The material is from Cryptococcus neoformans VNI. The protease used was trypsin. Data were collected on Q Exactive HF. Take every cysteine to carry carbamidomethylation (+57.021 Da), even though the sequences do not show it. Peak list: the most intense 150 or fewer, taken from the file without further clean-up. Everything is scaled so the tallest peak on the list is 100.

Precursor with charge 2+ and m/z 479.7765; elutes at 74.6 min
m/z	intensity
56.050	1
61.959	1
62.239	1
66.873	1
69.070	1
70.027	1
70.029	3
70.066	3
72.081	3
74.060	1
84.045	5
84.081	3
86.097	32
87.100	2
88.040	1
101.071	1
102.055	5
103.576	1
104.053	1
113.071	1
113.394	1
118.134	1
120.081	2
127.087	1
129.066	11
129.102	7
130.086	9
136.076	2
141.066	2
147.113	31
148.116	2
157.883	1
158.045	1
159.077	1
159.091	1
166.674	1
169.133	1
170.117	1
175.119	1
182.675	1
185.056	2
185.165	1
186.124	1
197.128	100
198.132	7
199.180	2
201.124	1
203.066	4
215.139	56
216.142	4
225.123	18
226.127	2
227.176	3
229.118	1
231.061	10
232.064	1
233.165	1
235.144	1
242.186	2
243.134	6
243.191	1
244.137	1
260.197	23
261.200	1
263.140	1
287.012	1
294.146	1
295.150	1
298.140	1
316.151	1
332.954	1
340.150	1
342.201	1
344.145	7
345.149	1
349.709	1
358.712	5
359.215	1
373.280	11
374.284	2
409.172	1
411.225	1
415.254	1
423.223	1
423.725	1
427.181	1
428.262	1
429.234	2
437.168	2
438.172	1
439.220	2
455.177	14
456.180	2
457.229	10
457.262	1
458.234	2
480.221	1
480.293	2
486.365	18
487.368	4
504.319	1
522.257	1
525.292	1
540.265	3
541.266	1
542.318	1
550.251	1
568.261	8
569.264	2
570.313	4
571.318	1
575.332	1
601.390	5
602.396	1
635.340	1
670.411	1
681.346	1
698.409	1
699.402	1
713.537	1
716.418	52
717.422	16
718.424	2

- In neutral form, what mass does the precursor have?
  957.538 Da, calculated as (m/z − 1.00728) × 2.

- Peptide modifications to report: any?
  None.

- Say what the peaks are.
  84.05 imm. E-H2O
84.08 imm. K-NH3
86.10 imm. L/I
87.10 imm. L/I 13C
88.04 imm. D
102.06 a1
129.10 y1-H2O
130.09 y1-NH3
147.11 y1
148.12 y1 13C
199.18 internal LL-CO
201.12 internal ID-CO
203.07 internal DD-CO
215.14 a2
216.14 a2 13C
225.12 b2-H2O
226.13 b2-H2O 13C
227.18 internal LL
229.12 internal ID
231.06 internal DD
232.06 internal DD 13C
242.19 y2-H2O
243.13 b2
243.19 y2-H2O 13C
244.14 b2 13C
260.20 y2
261.20 y2 13C
340.15 b3-H2O
342.20 internal DLL
344.15 internal IDD
345.15 internal IDD 13C
349.71 y6-H2O^2
358.71 y6^2
359.22 y6^2 13C
373.28 y3
374.28 y3 13C
415.25 y7^2
455.18 b4-H2O
456.18 b4-H2O 13C
457.23 internal IDDL
458.23 internal IDDL 13C
486.37 y4
487.37 y4 13C
568.26 b5-H2O
569.26 b5-H2O 13C
601.39 y5
602.40 y5 13C
681.35 b6-H2O
698.41 y6-H2O
716.42 y6
717.42 y6 13C
718.42 y6 13C2

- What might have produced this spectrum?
  1. EIDDLLIK	99%